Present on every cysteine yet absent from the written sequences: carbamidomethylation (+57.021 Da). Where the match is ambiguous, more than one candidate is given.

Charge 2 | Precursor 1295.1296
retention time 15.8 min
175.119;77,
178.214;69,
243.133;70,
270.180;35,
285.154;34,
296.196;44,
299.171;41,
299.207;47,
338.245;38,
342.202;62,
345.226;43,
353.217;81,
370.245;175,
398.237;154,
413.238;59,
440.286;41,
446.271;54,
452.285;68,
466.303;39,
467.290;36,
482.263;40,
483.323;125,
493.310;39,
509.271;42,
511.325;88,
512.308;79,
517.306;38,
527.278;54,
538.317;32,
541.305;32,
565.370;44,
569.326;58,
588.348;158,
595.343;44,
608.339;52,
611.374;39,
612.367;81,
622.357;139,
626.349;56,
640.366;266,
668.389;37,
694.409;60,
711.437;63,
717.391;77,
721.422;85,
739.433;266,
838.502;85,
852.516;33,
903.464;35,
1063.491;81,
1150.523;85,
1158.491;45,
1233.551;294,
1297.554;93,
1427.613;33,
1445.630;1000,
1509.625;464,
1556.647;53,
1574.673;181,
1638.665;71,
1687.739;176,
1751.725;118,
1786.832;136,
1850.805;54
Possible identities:
1. AGVGLLEVVLEPDM[+15.9949]SCGEEAATAVR (99%)
Modifications: oxidation on M14
Molecular formula: C108H181N29O40S2
Calculated mass: 2588.2462 Da
Precursor error: -0.6 ppm
Intensity explained: 74%
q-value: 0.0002
Neutral mass: 2588.245 Da
Fragment ions: 175.12 -> y1, 243.13 -> internal LE, 270.18 -> internal VGL, 285.15 -> b4, 342.20 -> internal LEV, 345.23 -> y3, 370.25 -> a5, 398.24 -> b5, 413.24 -> internal GLLE, 446.27 -> y4, 493.31 -> b6-H2O, 511.33 -> b6, 517.31 -> y5, 588.35 -> y6, 612.37 -> a7, 622.36 -> b7-H2O, 640.37 -> b7, 711.44 -> a8, 717.39 -> y7, 721.42 -> b8-H2O, 739.43 -> b8, 838.50 -> b9, 903.46 -> y9, 1063.49 -> y10, 1150.52 -> y11, 1233.55 -> y12-CH4SO, 1297.55 -> y12, 1445.63 -> y14-CH4SO, 1509.63 -> y14, 1574.67 -> y15-CH4SO, 1638.67 -> y15, 1751.73 -> y16, 1786.83 -> y17-CH4SO, 1850.81 -> y17

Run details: The proteins had been digested by trypsin. MS/MS acquired on Orbitrap Fusion Lumos.